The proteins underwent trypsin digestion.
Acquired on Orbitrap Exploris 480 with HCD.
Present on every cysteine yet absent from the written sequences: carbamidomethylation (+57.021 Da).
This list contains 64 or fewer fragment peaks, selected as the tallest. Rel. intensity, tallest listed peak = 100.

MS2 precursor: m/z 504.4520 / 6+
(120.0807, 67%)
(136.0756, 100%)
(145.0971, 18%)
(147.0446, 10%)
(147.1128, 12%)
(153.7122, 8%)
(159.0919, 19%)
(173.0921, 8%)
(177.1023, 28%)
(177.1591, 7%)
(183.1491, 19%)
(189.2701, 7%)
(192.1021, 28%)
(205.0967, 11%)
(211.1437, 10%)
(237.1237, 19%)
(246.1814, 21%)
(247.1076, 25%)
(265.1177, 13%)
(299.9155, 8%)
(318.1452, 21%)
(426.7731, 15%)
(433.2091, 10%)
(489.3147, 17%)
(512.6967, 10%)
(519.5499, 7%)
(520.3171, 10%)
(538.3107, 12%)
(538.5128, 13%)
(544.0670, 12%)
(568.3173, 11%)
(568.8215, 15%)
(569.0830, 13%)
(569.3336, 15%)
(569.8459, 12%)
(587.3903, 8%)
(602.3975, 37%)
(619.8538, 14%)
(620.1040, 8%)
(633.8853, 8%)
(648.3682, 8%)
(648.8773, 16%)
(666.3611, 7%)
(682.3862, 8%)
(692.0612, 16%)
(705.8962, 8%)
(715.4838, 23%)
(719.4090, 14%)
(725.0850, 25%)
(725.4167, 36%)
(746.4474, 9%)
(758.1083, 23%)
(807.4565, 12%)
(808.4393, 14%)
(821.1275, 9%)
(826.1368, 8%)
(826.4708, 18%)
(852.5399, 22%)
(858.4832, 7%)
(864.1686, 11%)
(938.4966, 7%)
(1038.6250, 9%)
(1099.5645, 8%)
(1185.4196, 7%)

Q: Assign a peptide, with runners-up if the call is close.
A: {"YTAPLGFVVTRTHAELQVWHILSVRK": "99%"}

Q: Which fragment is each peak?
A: 136.0756 immonium Y; 120.0807 immonium F; 602.3975 y5; 725.4167 y18^3 isotope; 177.1023 GF-CO internal; 247.1076 b2-H2O; 725.0850 y18^3; 758.1083 y19^3; 715.4838 y6; 852.5399 y7; 318.1452 b3-H2O; 237.1237 a2; 183.1491 PL-CO internal; 159.0919 immonium W; 826.4708 y21^3 isotope; 145.0971 TA-CO internal; 489.3147 y4; 692.0612 y17^3; 426.7731 y7^2; 265.1177 b2; 147.1128 y1; 205.0967 GF internal; 433.2091 b4; 211.1437 PL internal; 1038.6250 y8; 173.0921 TA internal; 826.1368 y21^3; 858.4832 y14^2

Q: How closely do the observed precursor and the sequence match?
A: The computed m/z is 504.4525; the error is therefore -1.0 ppm.

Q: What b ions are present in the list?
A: b2 and b4.

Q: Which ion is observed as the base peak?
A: That peak, m/z 136.0756, is immonium Y: the immonium ion of tyrosine.

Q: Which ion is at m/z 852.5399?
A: It is y7 at m/z 852.5399: the last 7 residues (HILSVRK), charge 1+.